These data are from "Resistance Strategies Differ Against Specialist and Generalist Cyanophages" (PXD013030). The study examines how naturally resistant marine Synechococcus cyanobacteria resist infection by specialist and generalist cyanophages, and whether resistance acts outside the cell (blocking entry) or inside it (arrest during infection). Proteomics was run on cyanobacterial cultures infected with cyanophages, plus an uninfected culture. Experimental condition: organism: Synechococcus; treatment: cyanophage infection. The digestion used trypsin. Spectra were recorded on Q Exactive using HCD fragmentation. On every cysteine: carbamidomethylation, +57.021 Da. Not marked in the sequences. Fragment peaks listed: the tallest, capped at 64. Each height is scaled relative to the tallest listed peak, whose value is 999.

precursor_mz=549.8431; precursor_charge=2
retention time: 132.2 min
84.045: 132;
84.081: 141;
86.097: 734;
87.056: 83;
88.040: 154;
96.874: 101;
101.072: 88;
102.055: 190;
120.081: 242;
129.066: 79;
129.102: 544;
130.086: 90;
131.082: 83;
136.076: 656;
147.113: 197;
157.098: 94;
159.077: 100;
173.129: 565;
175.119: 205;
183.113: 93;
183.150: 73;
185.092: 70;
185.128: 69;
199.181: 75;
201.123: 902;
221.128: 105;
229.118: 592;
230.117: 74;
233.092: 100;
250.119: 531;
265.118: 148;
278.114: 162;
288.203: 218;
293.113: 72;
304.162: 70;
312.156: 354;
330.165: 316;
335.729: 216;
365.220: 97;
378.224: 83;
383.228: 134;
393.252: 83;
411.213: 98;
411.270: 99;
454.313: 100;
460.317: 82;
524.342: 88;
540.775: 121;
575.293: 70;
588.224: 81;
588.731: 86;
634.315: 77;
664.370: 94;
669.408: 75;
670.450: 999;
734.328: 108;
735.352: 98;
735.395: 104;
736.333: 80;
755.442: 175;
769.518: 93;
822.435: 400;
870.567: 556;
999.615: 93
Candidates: {"VETVPITVIK": "confident, 99%"}
Chemical formula: C51H91N11O15; Calculated monoisotopic mass: 1097.6696 Da; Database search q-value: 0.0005; Neutral mass: 1097.672 Da; Order taken from the database: P5-I6, T7-I9
Matched peaks: 84.045 -> imm(E-H2O), 84.081 -> imm(K-NH3), 86.097 -> imm(L/I), 102.055 -> imm(E), 129.102 -> y1-H2O, 130.086 -> y1-NH3, 147.113 -> y1, 201.123 -> a2, 229.118 -> b2, 312.156 -> b3-H2O, 330.165 -> b3, 335.729 -> y6²⁺, 460.317 -> y4, 524.342 -> internal PITVI, 670.450 -> y6, 769.518 -> y7, 870.567 -> y8, 999.615 -> y9